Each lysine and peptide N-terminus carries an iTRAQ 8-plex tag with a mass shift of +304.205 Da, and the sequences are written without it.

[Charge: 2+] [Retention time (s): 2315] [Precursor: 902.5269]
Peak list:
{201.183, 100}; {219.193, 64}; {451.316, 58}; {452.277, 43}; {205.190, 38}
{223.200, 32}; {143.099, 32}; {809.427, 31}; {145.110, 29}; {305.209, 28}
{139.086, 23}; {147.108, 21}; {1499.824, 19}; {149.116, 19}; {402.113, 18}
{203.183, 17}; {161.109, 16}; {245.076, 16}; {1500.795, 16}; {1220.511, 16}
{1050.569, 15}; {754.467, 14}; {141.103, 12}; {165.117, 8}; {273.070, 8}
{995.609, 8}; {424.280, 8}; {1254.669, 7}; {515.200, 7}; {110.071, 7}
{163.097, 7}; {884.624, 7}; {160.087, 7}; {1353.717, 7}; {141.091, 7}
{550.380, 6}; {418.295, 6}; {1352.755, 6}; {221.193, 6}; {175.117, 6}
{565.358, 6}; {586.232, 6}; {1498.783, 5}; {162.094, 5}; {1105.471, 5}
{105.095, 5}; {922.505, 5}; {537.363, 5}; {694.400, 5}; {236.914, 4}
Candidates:
- FLEDLQGFVK (0.99)
PTMs: only the fixed ones; Formula: C71[13C]14H134N18[15N]2O22; Calculated mass: 1803.0392 Da; Intensity explained: 30%; Protein: Complement component 1 Q subcomponent-binding protein, mitochondrial (A0A3Q1GAY2); Organism: Acanthochromis polyacanthus; Order taken from the database: G7-F8
Fragment ions:
| m/z | ion |
|---|---|
| 305.209 | intact tag |
| 424.280 | a1 |
| 451.316 | y1 |
| 452.277 | b1 |
| 537.363 | a2 |
| 550.380 | y2 |
| 565.358 | b2 |
| 694.400 | b3 |
| 754.467 | y4 |
| 809.427 | b4 |
| 922.505 | b5 |
| 995.609 | y6 |
| 1050.569 | b6 |
| 1254.669 | b8 |
| 1352.755 | y9 |
| 1353.717 | b9 |

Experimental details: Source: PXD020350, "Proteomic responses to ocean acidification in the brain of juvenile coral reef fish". Organism(s): Acanthochromis polyacanthus. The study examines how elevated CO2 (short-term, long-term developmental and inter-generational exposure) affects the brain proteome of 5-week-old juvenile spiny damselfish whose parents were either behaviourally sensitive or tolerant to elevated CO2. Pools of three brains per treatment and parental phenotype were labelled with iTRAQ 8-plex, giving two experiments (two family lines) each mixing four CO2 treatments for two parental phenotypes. Sample details: material: whole brain; time: juvenile, 5 weeks old; extract: protein, tryptic peptides, SCX fractionated; mixed channels: control and elevated CO2 (short-term, long-term, inter-generational) for sensitive and tolerant parental phenotypes. Proteolysis: trypsin. Note that the instrument was Q Exactive HF.